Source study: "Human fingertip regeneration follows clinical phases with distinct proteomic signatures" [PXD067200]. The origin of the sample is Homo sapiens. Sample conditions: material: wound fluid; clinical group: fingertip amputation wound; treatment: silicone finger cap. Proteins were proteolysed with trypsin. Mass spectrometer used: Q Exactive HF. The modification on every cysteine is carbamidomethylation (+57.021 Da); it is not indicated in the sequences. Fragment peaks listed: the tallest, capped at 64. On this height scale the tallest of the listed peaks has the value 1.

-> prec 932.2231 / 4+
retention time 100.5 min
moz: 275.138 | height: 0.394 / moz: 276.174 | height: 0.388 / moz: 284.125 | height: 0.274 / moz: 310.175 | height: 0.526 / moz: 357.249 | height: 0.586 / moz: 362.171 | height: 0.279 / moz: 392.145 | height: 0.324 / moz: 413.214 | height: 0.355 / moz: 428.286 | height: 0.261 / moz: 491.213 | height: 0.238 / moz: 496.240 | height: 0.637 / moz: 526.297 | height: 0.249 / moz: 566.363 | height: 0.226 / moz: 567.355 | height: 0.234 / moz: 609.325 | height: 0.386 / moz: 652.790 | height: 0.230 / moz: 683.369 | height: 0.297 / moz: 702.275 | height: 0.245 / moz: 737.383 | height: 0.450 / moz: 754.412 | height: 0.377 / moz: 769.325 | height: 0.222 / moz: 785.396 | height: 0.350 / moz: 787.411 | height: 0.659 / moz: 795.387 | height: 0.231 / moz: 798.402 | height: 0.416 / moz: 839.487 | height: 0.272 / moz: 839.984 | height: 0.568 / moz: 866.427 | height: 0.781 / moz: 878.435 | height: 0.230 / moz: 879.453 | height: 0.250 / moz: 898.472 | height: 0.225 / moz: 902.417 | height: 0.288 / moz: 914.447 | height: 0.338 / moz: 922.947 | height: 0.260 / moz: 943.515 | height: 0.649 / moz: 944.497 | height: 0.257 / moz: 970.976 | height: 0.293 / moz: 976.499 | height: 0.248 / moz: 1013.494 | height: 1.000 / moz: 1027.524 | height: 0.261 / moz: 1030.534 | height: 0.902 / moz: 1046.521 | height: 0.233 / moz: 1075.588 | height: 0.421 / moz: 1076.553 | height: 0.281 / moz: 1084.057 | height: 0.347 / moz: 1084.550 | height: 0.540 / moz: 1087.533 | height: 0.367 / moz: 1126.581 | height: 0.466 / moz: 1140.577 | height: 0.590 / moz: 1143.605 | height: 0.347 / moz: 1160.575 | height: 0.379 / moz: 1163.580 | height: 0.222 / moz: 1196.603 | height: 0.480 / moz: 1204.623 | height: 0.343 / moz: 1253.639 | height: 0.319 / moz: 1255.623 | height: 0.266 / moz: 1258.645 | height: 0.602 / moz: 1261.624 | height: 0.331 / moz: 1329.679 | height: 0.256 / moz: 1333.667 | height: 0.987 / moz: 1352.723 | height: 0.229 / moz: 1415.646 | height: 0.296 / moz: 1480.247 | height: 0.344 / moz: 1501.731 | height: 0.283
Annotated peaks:
y2 +YK 310.175
y4 +GE 496.240
y5 +L 609.325
y6 +Q 737.383
y7 +E 866.427
y8 +F 1013.494
y9 +L 1126.581
y10 +E 1255.623
y11 +C 1415.646
y14++ +K(+42.05)QN 914.447
y15++ +I 970.976
y16++ +L 1027.524
y17++ +N 1084.550
y19+++ +PQ 798.402
y20++ +E 1261.624
y28+++ 1160.575
b3 +VFD 362.171
b4 +E 491.213
b8 976.499
b9 +V 1075.588
b10 +E 1204.623
b11 +E 1333.667
internal FDE 392.145
Rank 1: VFDEFKPLVEEPQNLIK(+42.05)QNCELFEQLGEYK
Confidence: probable, 85%
Molecular formula: C171H261N39O52S
Precursor mass error: -1.8 ppm
Share of listed intensity explained: 42%
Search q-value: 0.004
Organism: Homo sapiens
Measured neutral mass: 3724.863 Da
Residues the ladder does not order: V1-F2, F5-L8, P12-Q13, K17-N19, G27-E28, Y29-K30